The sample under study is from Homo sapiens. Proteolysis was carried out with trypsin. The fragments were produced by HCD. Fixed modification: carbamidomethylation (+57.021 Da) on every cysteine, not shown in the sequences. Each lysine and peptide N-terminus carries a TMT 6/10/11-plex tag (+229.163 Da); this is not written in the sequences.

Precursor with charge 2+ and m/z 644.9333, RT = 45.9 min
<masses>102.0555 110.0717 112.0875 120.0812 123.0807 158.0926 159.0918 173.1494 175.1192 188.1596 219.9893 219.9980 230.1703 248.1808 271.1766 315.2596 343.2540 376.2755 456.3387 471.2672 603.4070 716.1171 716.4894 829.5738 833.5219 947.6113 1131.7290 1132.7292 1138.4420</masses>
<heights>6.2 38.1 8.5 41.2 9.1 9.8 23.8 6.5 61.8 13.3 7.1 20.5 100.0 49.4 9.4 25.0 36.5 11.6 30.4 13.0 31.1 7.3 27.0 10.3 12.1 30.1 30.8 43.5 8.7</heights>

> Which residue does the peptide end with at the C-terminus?
Arginine (R)

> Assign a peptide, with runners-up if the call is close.
1) LLFLLTALR (0.99)

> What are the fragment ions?
  112.09 immonium R-NH3
  120.08 immonium F
  158.09 y1-NH3
  175.12 y1
  230.17 intact tag
  271.18 y2-NH3
  315.26 a1
  343.25 b1
  456.34 b2
  603.41 b3
  716.49 b4
  829.57 b5
  833.52 y7

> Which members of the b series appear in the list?
b1, b2, b3, b4 and b5.

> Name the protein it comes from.
Chaperone Ric-8A (RIC8A, Q9NPQ8), residues 167 to 175.

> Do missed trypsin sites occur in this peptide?
The peptide contains none.